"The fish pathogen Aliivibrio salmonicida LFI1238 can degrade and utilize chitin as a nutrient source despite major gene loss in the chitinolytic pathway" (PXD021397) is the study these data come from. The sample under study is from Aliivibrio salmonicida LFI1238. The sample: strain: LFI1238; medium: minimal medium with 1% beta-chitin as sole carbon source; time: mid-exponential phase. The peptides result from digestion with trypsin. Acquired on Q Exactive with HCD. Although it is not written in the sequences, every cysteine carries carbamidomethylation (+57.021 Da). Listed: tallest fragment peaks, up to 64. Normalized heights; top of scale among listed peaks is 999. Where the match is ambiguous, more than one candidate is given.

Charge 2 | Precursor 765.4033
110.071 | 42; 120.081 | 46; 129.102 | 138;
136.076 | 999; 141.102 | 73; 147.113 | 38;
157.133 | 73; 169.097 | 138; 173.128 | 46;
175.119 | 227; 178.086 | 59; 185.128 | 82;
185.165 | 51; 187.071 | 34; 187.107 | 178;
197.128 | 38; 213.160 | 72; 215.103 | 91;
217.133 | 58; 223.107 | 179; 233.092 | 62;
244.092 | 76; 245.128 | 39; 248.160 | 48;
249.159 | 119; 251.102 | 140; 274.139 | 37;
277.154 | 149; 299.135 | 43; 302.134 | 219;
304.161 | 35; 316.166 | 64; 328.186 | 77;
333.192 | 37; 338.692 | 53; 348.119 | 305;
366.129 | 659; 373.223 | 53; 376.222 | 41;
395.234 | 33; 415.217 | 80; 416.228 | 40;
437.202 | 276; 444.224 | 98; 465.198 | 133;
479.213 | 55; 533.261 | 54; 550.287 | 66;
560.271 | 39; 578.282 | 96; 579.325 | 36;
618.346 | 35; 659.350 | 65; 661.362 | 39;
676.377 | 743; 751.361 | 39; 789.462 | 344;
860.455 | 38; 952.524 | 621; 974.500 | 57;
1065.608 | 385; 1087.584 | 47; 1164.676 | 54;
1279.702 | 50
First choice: YSDVLYLPFKER - 99%
Monoisotopic mass: 1528.7926 Da | Mass error: -0.3 ppm | Protein: Bacterial extracellular solute-binding protein (VSAL_II0445, B6ER69) | Location: 202-213 | Species: Aliivibrio salmonicida | Measured neutral mass: 1528.792 Da
Annotation:
110.071 | 42 = n/a; 120.081 | 46 = imm. F; 129.102 | 138 = n/a;
136.076 | 999 = imm. Y; 141.102 | 73 = n/a; 147.113 | 38 = n/a;
157.133 | 73 = n/a; 169.097 | 138 = n/a; 173.128 | 46 = n/a;
175.119 | 227 = y1; 178.086 | 59 = n/a; 185.128 | 82 = n/a;
185.165 | 51 = internal VL-CO; 187.071 | 34 = n/a; 187.107 | 178 = internal DV-CO;
197.128 | 38 = n/a; 213.160 | 72 = internal VL; 215.103 | 91 = internal DV;
217.133 | 58 = internal PF-CO; 223.107 | 179 = a2; 233.092 | 62 = b2-H2O;
244.092 | 76 = n/a; 245.128 | 39 = internal PF; 248.160 | 48 = n/a;
249.159 | 119 = internal LY-CO; 251.102 | 140 = b2; 274.139 | 37 = n/a;
277.154 | 149 = internal LY; 299.135 | 43 = n/a; 302.134 | 219 = internal SDV;
304.161 | 35 = y2; 316.166 | 64 = n/a; 328.186 | 77 = internal DVL;
333.192 | 37 = n/a; 338.692 | 53 = n/a; 348.119 | 305 = b3-H2O;
366.129 | 659 = b3; 373.223 | 53 = internal PFK; 376.222 | 41 = internal VLY;
395.234 | 33 = y6++; 415.217 | 80 = internal SDVL; 416.228 | 40 = n/a;
437.202 | 276 = a4; 444.224 | 98 = n/a; 465.198 | 133 = b4;
479.213 | 55 = n/a; 533.261 | 54 = n/a; 550.287 | 66 = a5;
560.271 | 39 = b5-H2O; 578.282 | 96 = b5; 579.325 | 36 = y4;
618.346 | 35 = n/a; 659.350 | 65 = y5-NH3; 661.362 | 39 = n/a;
676.377 | 743 = y5; 751.361 | 39 = n/a; 789.462 | 344 = y6;
860.455 | 38 = n/a; 952.524 | 621 = y7; 974.500 | 57 = n/a;
1065.608 | 385 = y8; 1087.584 | 47 = n/a; 1164.676 | 54 = y9;
1279.702 | 50 = y10